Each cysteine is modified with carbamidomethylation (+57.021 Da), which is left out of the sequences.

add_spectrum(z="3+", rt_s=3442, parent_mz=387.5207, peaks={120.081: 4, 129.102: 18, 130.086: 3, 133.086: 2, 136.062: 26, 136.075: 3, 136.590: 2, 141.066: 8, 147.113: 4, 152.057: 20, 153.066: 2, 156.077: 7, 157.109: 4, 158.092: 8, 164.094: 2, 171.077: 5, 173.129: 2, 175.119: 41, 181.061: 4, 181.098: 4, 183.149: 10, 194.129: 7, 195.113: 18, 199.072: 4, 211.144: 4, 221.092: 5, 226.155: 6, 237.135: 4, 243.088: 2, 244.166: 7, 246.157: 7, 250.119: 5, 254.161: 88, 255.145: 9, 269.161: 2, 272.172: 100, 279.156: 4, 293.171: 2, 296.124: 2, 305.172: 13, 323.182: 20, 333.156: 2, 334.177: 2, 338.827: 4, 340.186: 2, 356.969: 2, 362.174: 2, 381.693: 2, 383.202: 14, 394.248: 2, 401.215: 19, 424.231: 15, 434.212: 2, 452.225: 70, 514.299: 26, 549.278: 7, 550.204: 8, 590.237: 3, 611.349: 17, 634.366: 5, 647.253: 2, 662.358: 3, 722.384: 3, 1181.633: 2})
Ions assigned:
- 136.59: y2^2
- 157.11: y1-18
- 158.09: y1-17
- 175.12: y1
- 183.15: internal-PL-28
- 211.14: internal-PL
- 237.14: b2-17
- 254.16: b2
- 255.15: y2-17
- 272.17: y2
- 323.18: b3-98
- 340.19: internal-EPL
- 383.20: y3-18
- 401.22: y3
- 452.23: b4-98
- 514.30: y4
- 549.28: b5-98
- 550.20: b4
- 611.35: y5
- 647.25: b5
- 662.36: b6-98
- 722.38: y6-18
Peptide: RPS(ph)EPLEPR
Estimated probability: 0.99
Modified residues: phosphorylation on S3
Elemental formula: C46H78N15O18P
Theoretical neutral mass: 1159.5387 Da
Error: +1.4 ppm
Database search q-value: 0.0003
Neutral mass: 1159.540 Da
Stretches of unproven order: R1-P2, S3-E4

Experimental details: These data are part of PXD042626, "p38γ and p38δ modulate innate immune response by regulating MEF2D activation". The specimen is from Mus musculus. The study asks which substrates the alternative p38 kinases p38γ and p38δ phosphorylate in LPS-stimulated macrophages, using mice expressing kinase-inactive p38γ and lacking p38δ (KIKO), double knockout mice and wild type. Peritoneal macrophages, unstimulated or LPS-stimulated, were compared by phosphoproteomics in triplicate. The proteins had been digested by trypsin. Acquisition was done on Q Exactive HF.